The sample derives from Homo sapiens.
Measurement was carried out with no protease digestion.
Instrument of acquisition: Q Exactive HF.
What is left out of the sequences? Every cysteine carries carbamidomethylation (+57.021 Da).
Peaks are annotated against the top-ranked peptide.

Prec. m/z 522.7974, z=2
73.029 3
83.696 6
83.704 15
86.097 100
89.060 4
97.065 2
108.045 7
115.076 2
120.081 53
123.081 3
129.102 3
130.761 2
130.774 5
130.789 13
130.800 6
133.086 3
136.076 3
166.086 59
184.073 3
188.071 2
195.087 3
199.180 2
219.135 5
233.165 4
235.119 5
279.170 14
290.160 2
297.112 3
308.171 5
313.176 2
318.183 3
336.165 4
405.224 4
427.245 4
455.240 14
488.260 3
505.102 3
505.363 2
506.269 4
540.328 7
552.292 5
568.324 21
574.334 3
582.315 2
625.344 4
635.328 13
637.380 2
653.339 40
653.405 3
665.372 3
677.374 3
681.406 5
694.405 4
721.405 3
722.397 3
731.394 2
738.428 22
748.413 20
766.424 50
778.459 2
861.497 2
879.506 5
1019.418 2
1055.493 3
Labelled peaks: 166.086 y(1), 279.170 y(2), 336.165 b(3), 506.269 b(5), 653.339 b(6), 766.424 b(7), 879.506 b(8), 488.260 b(5)-H2O, 635.328 b(6)-H2O, 748.413 b(7)-H2O, 861.497 b(8)-H2O, 308.171 a(3), 625.344 a(6), 738.428 a(7), 195.087 int(HG), 235.119 int(PH), 318.183 int(GLF), 405.224 int(PHGL), 455.240 int(HGLF), 552.292 int(PHGLF), 665.372 int(PHGLFI), 86.097 Imm-L/I, 120.081 Imm-F
Call: TPHGLFILF (confidence 0.80) / HPATVFILF (confidence 0.15)
Measured neutral mass: 1043.580 Da